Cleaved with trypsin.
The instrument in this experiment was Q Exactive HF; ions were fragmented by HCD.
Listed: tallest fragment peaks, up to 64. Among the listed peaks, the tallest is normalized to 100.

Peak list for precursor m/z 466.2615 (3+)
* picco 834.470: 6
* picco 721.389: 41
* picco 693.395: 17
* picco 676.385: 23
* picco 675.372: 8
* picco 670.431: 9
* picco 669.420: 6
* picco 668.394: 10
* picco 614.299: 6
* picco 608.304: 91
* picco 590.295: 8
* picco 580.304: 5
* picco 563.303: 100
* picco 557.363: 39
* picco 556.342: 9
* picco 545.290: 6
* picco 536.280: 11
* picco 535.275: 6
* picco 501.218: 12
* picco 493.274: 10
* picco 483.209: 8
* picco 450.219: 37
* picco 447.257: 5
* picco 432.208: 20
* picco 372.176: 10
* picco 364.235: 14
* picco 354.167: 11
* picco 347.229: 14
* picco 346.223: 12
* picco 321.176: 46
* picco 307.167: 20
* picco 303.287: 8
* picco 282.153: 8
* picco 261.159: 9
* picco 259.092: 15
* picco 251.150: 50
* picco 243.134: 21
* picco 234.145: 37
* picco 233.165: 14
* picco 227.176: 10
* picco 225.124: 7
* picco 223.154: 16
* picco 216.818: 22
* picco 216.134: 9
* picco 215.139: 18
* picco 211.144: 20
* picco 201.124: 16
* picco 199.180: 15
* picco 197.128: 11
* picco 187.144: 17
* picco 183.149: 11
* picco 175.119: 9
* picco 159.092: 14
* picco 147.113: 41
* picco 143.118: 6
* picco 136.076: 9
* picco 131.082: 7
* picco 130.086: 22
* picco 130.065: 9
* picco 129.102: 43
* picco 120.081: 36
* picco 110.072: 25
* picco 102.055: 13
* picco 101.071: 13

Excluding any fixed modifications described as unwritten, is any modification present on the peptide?
Modifications to report: none.

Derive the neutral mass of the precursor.
1395.763 Da; that is (m/z − 1.00728) times 3.

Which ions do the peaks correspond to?
102.055 E immonium
110.072 H immonium
129.102 y1-H2O
130.086 y1-NH3
147.113 y1
199.180 int LI-CO
215.139 int IE-CO
216.134 y2-H2O
223.154 a2
225.124 int IE-H2O
227.176 int LI
234.145 y2
243.134 int IE
251.150 b2
282.153 y5++
321.176 y3
346.223 b3-H2O
364.235 b3
432.208 y4-H2O
450.219 y4
493.274 b4
545.290 y5-H2O
563.303 y5
580.304 a5
590.295 b5-H2O
608.304 b5
676.385 y6
693.395 a6
721.389 b6
834.470 b7

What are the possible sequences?
* HLIEDLIIESSK, 99%

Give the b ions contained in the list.
b2, b3, b4, b5, b6 and b7.

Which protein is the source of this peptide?
Dematin (DMTN, Q08495), residues 161 to 172.